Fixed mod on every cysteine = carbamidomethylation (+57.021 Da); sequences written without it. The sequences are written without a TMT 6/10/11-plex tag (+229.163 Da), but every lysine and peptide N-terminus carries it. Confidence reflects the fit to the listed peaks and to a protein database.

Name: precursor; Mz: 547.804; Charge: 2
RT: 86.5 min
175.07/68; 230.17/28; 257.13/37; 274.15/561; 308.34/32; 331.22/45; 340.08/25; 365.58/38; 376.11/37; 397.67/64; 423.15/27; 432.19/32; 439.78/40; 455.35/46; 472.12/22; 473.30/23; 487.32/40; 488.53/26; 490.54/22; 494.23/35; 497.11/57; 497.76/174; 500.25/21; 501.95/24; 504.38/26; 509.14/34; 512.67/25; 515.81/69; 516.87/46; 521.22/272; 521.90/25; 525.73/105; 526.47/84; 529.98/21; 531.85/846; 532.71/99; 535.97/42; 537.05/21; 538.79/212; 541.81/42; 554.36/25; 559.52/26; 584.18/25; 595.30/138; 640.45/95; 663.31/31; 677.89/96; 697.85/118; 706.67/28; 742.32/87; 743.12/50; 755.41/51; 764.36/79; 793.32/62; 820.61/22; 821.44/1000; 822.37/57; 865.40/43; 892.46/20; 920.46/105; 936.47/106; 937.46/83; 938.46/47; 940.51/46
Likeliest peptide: TTYPEVR (0.90)
Formula: C46[13C]4H80N11[15N]O15; Matched intensity: 41%; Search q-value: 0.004; Protein match: Carboxymethylenebutenolidase homolog (Cmbl, Q7TP52); Measured neutral mass: 1093.593 Da; Stretches of unproven order: P4-E5
Assignments: 175.07: y1+, 257.13: y2-NH3+, 274.15: y2+, 331.22: b1+, 432.19: b2+, 500.25: y4+, 538.79: precursor-H2O++, 595.30: b3+, 663.31: y5+, 764.36: y6+, 821.44: b5+, 822.37: b5+ M+1, 892.46: a6+, 920.46: b6+

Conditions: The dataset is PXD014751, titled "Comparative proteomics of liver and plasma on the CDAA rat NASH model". The specimen is from Rattus norvegicus. Sample conditions: strain: Han Wistar (RjHan:WI); time: 12 weeks on diet; diet: CDAA and CSAA animals mixed in one TMT plex. Enzyme used for proteolysis: trypsin. Recorded with CID fragmentation (instrument: Orbitrap Fusion Lumos). Expect fragment mass errors of up to 0.5 m/z.